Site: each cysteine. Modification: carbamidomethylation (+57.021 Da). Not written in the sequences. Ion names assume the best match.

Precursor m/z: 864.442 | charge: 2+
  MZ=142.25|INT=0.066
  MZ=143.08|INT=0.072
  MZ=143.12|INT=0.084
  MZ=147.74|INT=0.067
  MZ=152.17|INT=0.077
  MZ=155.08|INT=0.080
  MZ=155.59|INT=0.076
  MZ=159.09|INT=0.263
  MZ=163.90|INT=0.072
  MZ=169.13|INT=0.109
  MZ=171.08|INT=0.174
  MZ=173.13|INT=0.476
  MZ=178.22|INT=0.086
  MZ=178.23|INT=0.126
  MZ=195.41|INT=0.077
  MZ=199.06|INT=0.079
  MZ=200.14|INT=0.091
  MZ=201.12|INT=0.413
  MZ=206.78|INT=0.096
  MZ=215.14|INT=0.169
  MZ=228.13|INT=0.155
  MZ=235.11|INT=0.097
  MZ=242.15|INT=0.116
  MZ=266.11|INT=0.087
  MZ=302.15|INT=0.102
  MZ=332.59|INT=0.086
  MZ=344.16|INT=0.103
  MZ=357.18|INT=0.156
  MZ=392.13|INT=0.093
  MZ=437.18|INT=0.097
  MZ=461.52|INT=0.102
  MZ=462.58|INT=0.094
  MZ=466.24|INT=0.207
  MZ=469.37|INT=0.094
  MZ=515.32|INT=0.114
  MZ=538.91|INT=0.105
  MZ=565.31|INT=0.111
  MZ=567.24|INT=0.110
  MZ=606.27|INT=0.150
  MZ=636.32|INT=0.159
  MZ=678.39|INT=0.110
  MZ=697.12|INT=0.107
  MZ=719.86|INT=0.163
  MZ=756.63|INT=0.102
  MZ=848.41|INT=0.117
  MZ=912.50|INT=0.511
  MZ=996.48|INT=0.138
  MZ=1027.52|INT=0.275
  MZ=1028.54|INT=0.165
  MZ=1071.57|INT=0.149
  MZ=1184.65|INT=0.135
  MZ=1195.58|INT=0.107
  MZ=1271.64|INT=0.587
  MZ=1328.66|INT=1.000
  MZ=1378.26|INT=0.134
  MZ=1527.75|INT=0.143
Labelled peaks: 466.24 is y(3), 565.31 is y(4), 678.39 is y(5), 912.50 is y(7), 1027.52 is y(8), 1271.64 is y(10), 636.32 is y(10) 2+, 1328.66 is y(11), 1527.75 is y(13), 201.12 is b(2), 719.86 is y(12)-H2O 2+, 173.13 is a(2), 155.08 is internal GP, 200.14 is internal VQ-CO, 228.13 is internal VQ, 235.11 is internal SF, 302.15 is internal GPF
Plausible peptides:
  TVAQGPFDSFLVQYR [0.99]
Modified residues: none
Formula: C80H118N20O23
Monoisotopic mass: 1726.8679 Da
Intensity explained: 52%
Cleavages seen: 8 of 14
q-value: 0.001
Source protein: Tenascin-X (TNXB, P22105)
Protein positions: 3283-3297
Taxon: Homo sapiens
Residues the ladder does not order: T1-V2, A3-Q4, P6-F7, S9-F10, Q13-R15

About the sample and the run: The sample originates from Homo sapiens. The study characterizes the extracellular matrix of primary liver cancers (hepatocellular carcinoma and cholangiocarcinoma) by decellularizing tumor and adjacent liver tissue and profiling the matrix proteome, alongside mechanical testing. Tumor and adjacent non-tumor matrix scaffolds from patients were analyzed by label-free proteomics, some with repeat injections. Enzymatic digestion was performed using trypsin. Recorded with HCD fragmentation (instrument: Orbitrap Fusion Lumos).